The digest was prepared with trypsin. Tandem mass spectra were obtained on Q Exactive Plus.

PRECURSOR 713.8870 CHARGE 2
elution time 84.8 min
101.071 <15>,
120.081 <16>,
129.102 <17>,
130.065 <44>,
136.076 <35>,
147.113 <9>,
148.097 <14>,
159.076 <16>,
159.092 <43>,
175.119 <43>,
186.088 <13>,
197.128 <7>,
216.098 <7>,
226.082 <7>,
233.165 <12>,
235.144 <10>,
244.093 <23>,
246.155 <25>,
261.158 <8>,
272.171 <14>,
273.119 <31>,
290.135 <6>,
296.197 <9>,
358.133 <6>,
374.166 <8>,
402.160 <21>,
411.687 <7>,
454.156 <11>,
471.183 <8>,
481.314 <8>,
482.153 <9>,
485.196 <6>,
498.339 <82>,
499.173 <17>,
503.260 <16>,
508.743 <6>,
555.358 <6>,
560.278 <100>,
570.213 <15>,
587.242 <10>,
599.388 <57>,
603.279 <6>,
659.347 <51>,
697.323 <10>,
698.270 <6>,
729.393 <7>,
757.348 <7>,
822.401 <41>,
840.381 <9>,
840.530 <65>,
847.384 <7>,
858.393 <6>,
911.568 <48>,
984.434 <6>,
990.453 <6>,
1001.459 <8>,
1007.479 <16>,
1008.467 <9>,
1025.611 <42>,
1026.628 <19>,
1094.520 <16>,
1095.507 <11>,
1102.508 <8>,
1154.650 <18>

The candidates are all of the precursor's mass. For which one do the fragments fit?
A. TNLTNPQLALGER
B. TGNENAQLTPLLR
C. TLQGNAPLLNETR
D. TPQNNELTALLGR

Which one? B, TGNENAQLTPLLR. The b and y ions that match come to 2 for A, 11 for B, 1 for C and 1 for D.

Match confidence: 99%
Assigned peaks:
| m/z | ion |
|---|---|
| 498.339 | y4 |
| 840.530 | y7 |
| 599.388 | y5 |
| 911.568 | y8 |
| 175.119 | y1 |
| 1025.611 | y9 |
| 273.119 | b3 |
| 402.160 | b4 |
| 1154.650 | y10 |
| 499.173 | b5-17 |
| 159.076 | b2 |
| 101.071 | imm(Q) |
| 570.213 | b6-17 |
| 587.242 | b6 |
| 1008.467 | b10-18 |
| 481.314 | y4-17 |
| 374.166 | a4 |
| 358.133 | internal-NEN |
| 698.270 | b7-17 |